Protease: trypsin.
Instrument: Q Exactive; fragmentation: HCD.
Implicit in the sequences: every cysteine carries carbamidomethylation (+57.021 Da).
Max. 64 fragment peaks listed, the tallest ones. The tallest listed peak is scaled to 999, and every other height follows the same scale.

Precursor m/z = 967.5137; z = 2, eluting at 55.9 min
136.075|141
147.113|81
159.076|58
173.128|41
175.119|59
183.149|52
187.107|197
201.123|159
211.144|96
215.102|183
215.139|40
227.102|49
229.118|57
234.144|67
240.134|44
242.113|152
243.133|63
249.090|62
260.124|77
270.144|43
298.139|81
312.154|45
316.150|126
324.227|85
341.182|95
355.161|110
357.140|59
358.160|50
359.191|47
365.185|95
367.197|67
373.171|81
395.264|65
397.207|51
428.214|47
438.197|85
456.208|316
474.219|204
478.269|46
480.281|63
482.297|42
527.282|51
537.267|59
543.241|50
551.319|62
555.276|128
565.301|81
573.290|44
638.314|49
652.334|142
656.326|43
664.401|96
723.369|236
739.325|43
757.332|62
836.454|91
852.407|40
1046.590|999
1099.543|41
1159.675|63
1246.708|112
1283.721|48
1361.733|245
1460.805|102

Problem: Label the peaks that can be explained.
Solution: {"147.11": "y1", "234.14": "y2", "365.19": "y3", "478.27": "y4", "565.30": "y5", "652.33": "y6", "723.37": "y7", "836.45": "y8", "1046.59": "y10", "1159.68": "y11", "1246.71": "y12", "1361.73": "y13", "1460.81": "y14", "215.10": "b2", "316.15": "b3", "373.17": "b4", "474.22": "b5", "573.29": "b6", "298.14": "b3-H2O", "355.16": "b4-H2O", "456.21": "b5-H2O", "555.28": "b6-H2O", "757.33": "b8-H2O", "187.11": "a2", "159.08": "internal TG", "173.13": "internal VT-CO", "183.15": "internal IP-CO", "201.12": "internal VT", "211.14": "internal IP", "242.11": "internal TGT-H2O", "260.12": "internal TGT", "324.23": "internal IPL", "359.19": "internal VTGT", "395.26": "internal PLIA", "482.30": "internal PLIAS"}

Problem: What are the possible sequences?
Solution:
#1 DVTGTVDSIPLIASSIMSK	0.99

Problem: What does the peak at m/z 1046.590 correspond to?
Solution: The signal at m/z 1046.590 is annotated y10: the last 10 residues (PLIASSIMSK), charge 1+.

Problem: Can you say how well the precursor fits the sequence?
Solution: Calculated m/z: 967.5112; error: +2.6 ppm.